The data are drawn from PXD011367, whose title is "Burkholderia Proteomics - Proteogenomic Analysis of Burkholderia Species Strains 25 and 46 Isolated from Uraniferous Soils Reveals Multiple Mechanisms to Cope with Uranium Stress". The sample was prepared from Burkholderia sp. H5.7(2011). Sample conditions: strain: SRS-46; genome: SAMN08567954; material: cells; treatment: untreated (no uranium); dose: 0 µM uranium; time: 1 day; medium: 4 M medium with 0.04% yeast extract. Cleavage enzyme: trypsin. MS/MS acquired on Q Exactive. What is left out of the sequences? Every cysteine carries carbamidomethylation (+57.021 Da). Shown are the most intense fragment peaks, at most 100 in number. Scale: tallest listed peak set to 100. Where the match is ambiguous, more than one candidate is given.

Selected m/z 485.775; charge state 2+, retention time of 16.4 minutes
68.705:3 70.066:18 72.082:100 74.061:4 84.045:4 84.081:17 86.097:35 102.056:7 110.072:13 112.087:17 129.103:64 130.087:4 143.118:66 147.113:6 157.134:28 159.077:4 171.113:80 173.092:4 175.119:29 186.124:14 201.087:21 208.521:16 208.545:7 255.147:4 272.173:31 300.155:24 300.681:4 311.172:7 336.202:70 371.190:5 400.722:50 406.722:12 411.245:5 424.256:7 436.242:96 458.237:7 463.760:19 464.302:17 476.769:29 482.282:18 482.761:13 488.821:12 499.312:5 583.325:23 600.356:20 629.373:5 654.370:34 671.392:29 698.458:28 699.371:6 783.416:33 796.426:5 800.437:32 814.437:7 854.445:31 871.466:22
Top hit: VAEATARPR, high, 99%
PTMs: none; Calculated mass: 969.5356 Da; Cleavages seen: 7 of 8
Fragment annotation: 70.066 = immonium P | 72.082 = immonium V | 74.061 = immonium T | 84.045 = immonium E-H2O | 102.056 = immonium E | 112.087 = immonium R-NH3 | 143.118 = a2 | 171.113 = b2 | 173.092 = int. AT | 175.119 = y1 | 201.087 = int. AE | 255.147 = y2-NH3 | 272.173 = y2 | 300.155 = b3 | 300.681 = y5++ | 336.202 = y6++ | 371.190 = b4 | 400.722 = y7++ | 411.245 = y3-NH3 | 436.242 = y8++ | 476.769 = precursor-H2O++ | 482.282 = y4-NH3 | 499.312 = y4 | 583.325 = y5-NH3 | 600.356 = y5 | 654.370 = y6-NH3 | 671.392 = y6 | 699.371 = b7 | 783.416 = y7-NH3 | 796.426 = b8 | 800.437 = y7 | 854.445 = y8-NH3 | 871.466 = y8